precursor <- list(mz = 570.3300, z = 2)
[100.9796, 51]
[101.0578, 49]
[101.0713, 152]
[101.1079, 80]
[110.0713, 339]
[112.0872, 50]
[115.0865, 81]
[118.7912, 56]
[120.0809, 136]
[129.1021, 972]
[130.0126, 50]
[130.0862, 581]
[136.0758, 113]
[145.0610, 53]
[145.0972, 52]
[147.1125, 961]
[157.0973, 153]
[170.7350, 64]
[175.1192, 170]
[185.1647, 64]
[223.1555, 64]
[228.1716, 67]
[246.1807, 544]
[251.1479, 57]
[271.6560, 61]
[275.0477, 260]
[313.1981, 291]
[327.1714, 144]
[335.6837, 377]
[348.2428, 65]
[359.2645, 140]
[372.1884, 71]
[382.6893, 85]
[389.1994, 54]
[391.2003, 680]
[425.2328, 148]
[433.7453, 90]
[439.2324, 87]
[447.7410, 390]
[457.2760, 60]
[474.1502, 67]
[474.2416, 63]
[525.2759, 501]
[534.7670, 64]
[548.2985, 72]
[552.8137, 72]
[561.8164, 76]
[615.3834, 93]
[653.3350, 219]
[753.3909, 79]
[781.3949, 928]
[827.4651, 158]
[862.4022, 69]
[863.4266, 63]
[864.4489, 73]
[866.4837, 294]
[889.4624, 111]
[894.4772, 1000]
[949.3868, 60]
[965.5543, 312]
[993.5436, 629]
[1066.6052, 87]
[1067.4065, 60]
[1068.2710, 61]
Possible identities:
- GVRPDQQLVK, almost certain
Modified residues: none
Theoretical neutral mass: 1138.6459 Da
Mass error: -0.4 ppm
Matched intensity: 73%
Backbone bonds with an ion: 7 of 9
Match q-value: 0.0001
Residues whose order the peaks leave open: G1-V2, P4-D5
Explained peaks: 147.1125 is y1 | 246.1807 is y2 | 359.2645 is y3 | 615.3834 is y5 | 827.4651 is y7 | 157.0973 is b2 | 313.1981 is b3 | 525.2759 is b5 | 653.3350 is b6 | 327.1714 is b6(2+) | 781.3949 is b7 | 391.2003 is b7(2+) | 894.4772 is b8 | 447.7410 is b8(2+) | 993.5436 is b9 | 130.0862 is y1-17 | 228.1716 is y2-18 | 965.5543 is y8-18 | 382.6893 is b7-17(2+) | 439.2324 is b8-17(2+) | 129.1021 is a2 | 866.4837 is a8 | 561.8164 is prec-17(2+) | 101.0713 is Q immonium | 101.1079 is K immonium | 112.0872 is R-17 immonium

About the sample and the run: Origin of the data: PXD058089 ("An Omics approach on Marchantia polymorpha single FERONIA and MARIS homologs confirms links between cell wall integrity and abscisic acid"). Source organism: Marchantia polymorpha. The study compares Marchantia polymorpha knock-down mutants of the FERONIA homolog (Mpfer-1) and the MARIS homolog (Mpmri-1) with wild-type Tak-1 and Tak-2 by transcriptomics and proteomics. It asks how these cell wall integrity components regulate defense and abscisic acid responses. Conditions of this sample: run type: fraction series; material: thallus with rhizoids; pooled conditions: Tak-1, Tak-2, Mpfer-1, Mpmri-1; extract: strong cation exchange fractionation; fraction: SCX fraction 8. The sample was digested using trypsin. Fragment spectra were generated by HCD and measured on Q Exactive Plus.